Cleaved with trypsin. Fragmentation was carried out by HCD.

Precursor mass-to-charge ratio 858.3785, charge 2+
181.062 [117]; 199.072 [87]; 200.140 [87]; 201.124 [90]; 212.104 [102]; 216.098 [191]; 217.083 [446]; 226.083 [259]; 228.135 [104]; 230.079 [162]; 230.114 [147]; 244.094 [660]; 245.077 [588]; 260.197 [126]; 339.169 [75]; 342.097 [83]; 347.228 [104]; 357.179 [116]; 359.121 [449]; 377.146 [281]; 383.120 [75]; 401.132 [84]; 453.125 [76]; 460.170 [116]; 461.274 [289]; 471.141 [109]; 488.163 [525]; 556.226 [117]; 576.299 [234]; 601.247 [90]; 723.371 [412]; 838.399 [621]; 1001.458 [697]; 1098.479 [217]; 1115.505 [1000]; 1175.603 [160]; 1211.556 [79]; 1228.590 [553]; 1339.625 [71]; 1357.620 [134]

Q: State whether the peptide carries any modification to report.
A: None to report.

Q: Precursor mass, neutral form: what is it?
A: Evaluating 2 × (m/z − 1.00728) gives 1714.742 Da.

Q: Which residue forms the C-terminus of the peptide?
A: Lysine, written K.

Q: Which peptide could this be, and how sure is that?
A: DENELNYDFDNSLK
Certainty: 99%

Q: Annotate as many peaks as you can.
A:
1115.51 → y9
1001.46 → y8
244.09 → int. EN
838.40 → y7
245.08 → b2
1228.59 → y10
488.16 → b4
359.12 → b3
217.08 → a2
723.37 → y6
461.27 → y4
377.15 → int. FDN
226.08 → int. EN-H2O
576.30 → y5
1098.48 → y9-NH3
216.10 → int. EN-CO
230.08 → int. DN
1357.62 → y11
260.20 → y2
357.18 → int. NEL
460.17 → a4
471.14 → b4-NH3
228.14 → int. LN
347.23 → y3
601.25 → b5
201.12 → int. SL
200.14 → int. LN-CO
342.10 → b3-NH3
1211.56 → y10-NH3
339.17 → int. NEL-H2O
1339.63 → y11-H2O

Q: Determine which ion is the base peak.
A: The m/z 1115.505 peak is y9, meaning the last 9 residues (NYDFDNSLK), charge 1+.

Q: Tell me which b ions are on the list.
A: b2, b3, b4 and b5.

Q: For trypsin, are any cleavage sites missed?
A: Missed cleavages: none.